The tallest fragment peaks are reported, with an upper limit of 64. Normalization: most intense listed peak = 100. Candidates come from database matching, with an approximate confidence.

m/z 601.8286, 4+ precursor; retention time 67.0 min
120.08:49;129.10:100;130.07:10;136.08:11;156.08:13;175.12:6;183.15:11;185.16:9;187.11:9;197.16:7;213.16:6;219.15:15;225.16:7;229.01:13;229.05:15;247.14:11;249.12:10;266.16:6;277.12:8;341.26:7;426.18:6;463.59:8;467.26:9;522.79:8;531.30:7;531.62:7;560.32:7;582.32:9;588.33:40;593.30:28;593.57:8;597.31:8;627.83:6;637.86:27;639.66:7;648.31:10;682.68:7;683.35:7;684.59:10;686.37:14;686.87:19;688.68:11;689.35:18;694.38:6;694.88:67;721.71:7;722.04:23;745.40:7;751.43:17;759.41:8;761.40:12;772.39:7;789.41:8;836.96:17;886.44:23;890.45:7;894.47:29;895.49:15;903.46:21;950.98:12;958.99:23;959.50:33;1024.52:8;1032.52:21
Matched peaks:
* 175.12 = y1
* 467.26 = y8^2+
* 531.30 = y9^2+
* 588.33 = y10^2+
* 637.86 = y11^2+
* 694.88 = y12^2+
* 463.59 = y12^3+
* 751.43 = y13^2+
* 836.96 = y15^2+
* 894.47 = y16^2+
* 958.99 = y17^2+
* 639.66 = y17^3+
* 1032.52 = y18^2+
* 688.68 = y18^3+
* 721.71 = y19^3+
* 759.41 = y20^3+
* 341.26 = b3
* 789.41 = b7
* 903.46 = b8
* 522.79 = y9-NH3^2+
* 686.37 = y12-NH3^2+
* 225.16 = b2-NH3
* 772.39 = b7-NH3
* 185.16 = int(IV-CO)
* 213.16 = int(IV)
* 219.15 = int(VF-CO)
* 247.14 = int(VF)
* 249.12 = int(FE-CO)
* 277.12 = int(FE)
* 120.08 = imm(F)
* 686.87 = y12-NH3^2+ iso1
* 959.50 = y17^2+ iso1
Likeliest peptide: KIVFEDGNINVNKGMGRFIPR
Conf.: almost certain
Elemental formula: C107H174N32O29S | Error: +0.3 ppm | Explained intensity: 55% | Bonds covered: 14 of 20 | Residues the ladder does not order: G14-P20

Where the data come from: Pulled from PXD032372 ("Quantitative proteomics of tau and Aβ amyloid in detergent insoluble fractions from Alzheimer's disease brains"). The sample analysed here came from Homo sapiens. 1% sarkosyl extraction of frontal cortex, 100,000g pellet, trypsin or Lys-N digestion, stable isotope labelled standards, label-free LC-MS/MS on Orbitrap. Conditions of this sample: material: frontal cortex; clinical group: Alzheimer's disease. Digestion of the proteins employed Lys-N. MS instrument: Orbitrap Eclipse | fragmentation: HCD.